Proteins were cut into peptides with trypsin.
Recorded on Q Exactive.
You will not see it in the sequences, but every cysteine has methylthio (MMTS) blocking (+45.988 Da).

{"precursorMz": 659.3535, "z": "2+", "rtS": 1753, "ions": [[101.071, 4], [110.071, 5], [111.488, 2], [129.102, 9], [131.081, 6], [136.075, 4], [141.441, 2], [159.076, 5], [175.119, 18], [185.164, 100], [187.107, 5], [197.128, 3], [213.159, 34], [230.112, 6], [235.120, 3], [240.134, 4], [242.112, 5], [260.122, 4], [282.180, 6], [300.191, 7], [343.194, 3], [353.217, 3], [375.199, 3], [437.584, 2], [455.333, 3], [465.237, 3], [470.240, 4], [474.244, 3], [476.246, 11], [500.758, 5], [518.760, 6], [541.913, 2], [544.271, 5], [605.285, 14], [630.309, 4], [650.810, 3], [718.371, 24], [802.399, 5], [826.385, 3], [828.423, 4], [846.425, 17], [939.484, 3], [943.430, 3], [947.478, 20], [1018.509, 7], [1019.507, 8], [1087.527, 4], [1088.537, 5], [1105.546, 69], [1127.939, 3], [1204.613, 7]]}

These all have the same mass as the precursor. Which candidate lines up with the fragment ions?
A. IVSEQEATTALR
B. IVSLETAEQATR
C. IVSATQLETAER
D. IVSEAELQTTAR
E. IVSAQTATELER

It is C, IVSATQLETAER. Matched fragment ions of the b and y series: 6 for A, 6 for B, 13 for C, 6 for D and 9 for E.

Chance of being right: 0.99
Peak annotations: 101.071 -> immonium Q; 131.081 -> int SA-CO; 159.076 -> int SA; 175.119 -> y1; 185.164 -> a2; 187.107 -> int VS; 213.159 -> b2; 230.112 -> int TQ; 242.112 -> int SAT-H2O; 260.122 -> int SAT; 282.180 -> b3-H2O; 300.191 -> b3; 343.194 -> int TQL; 353.217 -> b4-H2O; 375.199 -> y3; 465.237 -> y8-H2O^2; 474.244 -> y8^2; 476.246 -> y4; 500.758 -> y9-H2O^2; 544.271 -> y10-H2O^2; 605.285 -> y5; 718.371 -> y6; 828.423 -> y7-H2O; 846.425 -> y7; 947.478 -> y8; 1018.509 -> y9; 1019.507 -> y9 iso1; 1087.527 -> y10-H2O; 1088.537 -> y10-H2O iso1; 1105.546 -> y10; 1204.613 -> y11